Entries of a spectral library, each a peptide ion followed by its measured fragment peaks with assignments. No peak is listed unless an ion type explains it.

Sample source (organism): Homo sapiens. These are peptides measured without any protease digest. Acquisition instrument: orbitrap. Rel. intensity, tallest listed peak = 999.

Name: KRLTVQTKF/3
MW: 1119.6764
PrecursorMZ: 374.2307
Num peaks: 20
84.045 177 Q-NH3 immonium
84.081 519 K-NH3 immonium
86.097 681 L/I immonium
101.072 181 Q immonium
120.081 999 F immonium
166.086 505 y1
241.166 71 b4-H2O²⁺
268.177 151 b2-NH3
294.181 218 y2
481.326 99 b4-H2O
482.308 927 b4-NH3
499.336 78 b4
505.276 261 y4-H2O
506.260 558 y4-NH3
523.287 172 y4
570.408 750 a5
581.379 200 b5-NH3
598.407 64 b5
709.434 86 b6-NH3
726.461 139 b6
Confidence: 90%

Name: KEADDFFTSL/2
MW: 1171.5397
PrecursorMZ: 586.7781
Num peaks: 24
84.045 108 E-H2O immonium
84.081 305 K-NH3 immonium
86.097 999 L/I immonium
102.055 65 E immonium
120.081 634 F immonium
132.102 467 y1
161.092 46 internal TS-CO
171.076 85 internal TS-H2O
189.087 197 internal TS
201.123 200 y2-H2O
219.134 573 y2
240.134 44 b2-H2O
258.144 82 b2
320.182 72 y3
444.209 69 b4
468.707 46 b8-H2O²⁺
477.713 46 b8²⁺
559.235 65 b5
706.302 412 b6
853.372 296 b7
936.410 188 b8-H2O
954.419 194 b8
1023.441 72 b9-H2O
1041.448 62 b9
Confidence: 99%

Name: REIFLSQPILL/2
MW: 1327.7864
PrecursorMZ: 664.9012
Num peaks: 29
101.071 18 Q immonium
102.055 10 E immonium
120.081 52 F immonium
132.102 34 y1
173.129 13 internal LS-CO
183.149 190 internal PI-CO
198.088 12 internal SQ-H2O
201.124 13 internal LS
211.144 106 internal PI
216.098 22 internal SQ
227.176 20 y2-H2O
245.186 134 y2
324.228 55 internal PIL
399.234 17 b3
455.322 73 y4
518.308 20 a4
546.303 54 b4
631.393 20 a5
659.387 157 b5
728.407 71 b6-H2O
746.420 88 b6
846.483 81 a7
856.470 145 b7-H2O
874.477 999 b7
971.534 142 b8
1056.618 159 a9
1067.586 11 b9-NH3
1084.614 413 b9
1197.694 27 b10
Confidence: 99%